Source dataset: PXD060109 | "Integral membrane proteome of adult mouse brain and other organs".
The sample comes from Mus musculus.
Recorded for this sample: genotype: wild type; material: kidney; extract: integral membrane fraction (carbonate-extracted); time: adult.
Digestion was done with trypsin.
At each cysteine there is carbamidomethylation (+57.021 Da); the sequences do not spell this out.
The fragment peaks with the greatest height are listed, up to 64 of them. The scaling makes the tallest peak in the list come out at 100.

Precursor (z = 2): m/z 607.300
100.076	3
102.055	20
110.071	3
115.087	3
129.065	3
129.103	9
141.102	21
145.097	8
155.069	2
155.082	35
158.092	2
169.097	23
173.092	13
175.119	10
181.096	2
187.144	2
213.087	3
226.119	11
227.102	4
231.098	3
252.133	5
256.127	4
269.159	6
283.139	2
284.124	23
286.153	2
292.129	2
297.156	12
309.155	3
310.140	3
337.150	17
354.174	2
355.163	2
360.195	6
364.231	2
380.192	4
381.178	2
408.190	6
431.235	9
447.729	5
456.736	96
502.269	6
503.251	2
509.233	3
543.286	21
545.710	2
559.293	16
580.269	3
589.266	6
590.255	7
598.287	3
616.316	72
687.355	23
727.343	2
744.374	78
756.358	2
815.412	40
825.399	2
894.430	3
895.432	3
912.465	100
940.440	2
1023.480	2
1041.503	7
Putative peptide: ATEPAGAGGAAGQR 0.99
Calculated mass: 1212.5847 Da
Explained intensity: 84%
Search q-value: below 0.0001
Protein's organism: Mus musculus
Fragment matches: 912.465: y11; 456.736: y11++; 744.374: y9; 616.316: y7; 815.412: y10; 155.082: b2-H2O; 284.124: b3-H2O; 169.097: internal PA; 687.355: y8; 141.102: internal PA-CO; 102.055: imm E; 559.293: y6; 173.092: b2; 297.156: internal PAGA; 226.119: internal PAG; 175.119: y1; 431.235: y4; 145.097: a2; 1041.503: y12; 502.269: y5; 360.195: y3; 227.102: internal EP; 598.287: b7; 895.432: y11-NH3; 129.065: internal AG; 580.269: b7-H2O; 213.087: internal TE-H2O; 231.098: internal TE; 509.233: b6-H2O; 727.343: y9-NH3; 158.092: y1-NH3; 355.163: internal EPAG; 381.178: b4-H2O; 354.174: internal PAGAG; 286.153: y2-NH3